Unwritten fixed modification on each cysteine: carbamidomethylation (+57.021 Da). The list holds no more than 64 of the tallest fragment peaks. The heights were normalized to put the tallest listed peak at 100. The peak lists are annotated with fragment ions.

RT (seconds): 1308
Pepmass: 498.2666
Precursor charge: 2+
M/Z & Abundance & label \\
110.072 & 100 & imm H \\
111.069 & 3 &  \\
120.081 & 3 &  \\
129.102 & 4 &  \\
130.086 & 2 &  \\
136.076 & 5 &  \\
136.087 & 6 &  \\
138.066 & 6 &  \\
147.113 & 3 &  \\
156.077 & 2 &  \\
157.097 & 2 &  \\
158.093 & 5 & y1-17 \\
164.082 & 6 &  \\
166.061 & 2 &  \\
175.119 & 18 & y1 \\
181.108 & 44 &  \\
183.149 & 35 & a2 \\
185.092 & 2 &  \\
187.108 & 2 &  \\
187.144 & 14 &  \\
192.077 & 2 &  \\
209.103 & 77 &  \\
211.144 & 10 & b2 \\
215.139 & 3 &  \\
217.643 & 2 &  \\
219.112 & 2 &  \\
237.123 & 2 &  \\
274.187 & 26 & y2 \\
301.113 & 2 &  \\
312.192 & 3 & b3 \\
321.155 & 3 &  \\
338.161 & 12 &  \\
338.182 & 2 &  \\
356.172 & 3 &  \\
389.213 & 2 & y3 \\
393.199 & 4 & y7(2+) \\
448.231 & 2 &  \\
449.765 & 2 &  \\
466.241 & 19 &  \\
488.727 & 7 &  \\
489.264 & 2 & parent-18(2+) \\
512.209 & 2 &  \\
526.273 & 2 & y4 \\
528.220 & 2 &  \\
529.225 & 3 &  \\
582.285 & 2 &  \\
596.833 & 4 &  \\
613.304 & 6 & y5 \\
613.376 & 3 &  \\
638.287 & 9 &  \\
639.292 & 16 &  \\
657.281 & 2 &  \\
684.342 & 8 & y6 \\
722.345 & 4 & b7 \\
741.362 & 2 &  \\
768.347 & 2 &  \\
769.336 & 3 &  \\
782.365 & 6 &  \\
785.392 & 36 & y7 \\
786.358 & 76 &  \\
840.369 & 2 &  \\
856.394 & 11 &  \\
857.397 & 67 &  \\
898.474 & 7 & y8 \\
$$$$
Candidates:
* PITASHDVR, 99%
PTMs: none
Elemental formula: C42H70N14O14
Theoretical neutral mass: 994.5196 Da
Matched intensity: 37%
Cleavages seen: 8 of 8
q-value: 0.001
Source protein: Amino-acid permease inda1 (A0A0F7SGX4)
Location: 15-23
Organism: Phaffia rhodozyma
Measured neutral mass: 994.519 Da

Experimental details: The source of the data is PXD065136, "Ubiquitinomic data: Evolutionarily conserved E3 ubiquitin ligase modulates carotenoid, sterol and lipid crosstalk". This one is from Phaffia rhodozyma. The sample: strain: CBS 6938; genotype: wild type; material: cells; time: 12 h culture; extract: K-ε-GG ubiquitin remnant peptide enrichment. Proteins were proteolysed with trypsin. Data were collected with HCD fragmentation on Q Exactive HF-X.